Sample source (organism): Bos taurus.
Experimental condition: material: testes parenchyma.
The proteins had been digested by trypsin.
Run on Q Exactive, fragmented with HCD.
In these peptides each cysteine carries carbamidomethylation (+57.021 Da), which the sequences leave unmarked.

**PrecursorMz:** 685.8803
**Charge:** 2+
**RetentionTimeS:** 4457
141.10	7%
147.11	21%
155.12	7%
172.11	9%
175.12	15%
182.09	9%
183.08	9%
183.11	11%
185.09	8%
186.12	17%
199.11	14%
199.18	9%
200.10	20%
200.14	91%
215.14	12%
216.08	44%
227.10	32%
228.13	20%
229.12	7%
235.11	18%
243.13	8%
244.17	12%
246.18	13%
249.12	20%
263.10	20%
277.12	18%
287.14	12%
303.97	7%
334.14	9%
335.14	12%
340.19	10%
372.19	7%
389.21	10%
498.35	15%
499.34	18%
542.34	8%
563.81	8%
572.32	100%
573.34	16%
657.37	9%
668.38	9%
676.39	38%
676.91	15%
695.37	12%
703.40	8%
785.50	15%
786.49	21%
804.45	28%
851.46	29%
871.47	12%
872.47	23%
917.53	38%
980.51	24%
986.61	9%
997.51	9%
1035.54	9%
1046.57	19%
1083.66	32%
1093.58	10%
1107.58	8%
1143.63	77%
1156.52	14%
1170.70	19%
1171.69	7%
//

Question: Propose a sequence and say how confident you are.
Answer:
1. NLPEITNITEVK - 99%

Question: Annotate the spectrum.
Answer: 147.11 (y1), 246.18 (y2), 703.40 (y6), 804.45 (y7), 917.53 (y8), 1046.57 (y9), 1143.63 (y10), 572.32 (y10++), 228.13 (b2), 563.81 (y10-NH3++), 200.14 (a2), 340.19 (LPE internal)

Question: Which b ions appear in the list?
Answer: b2.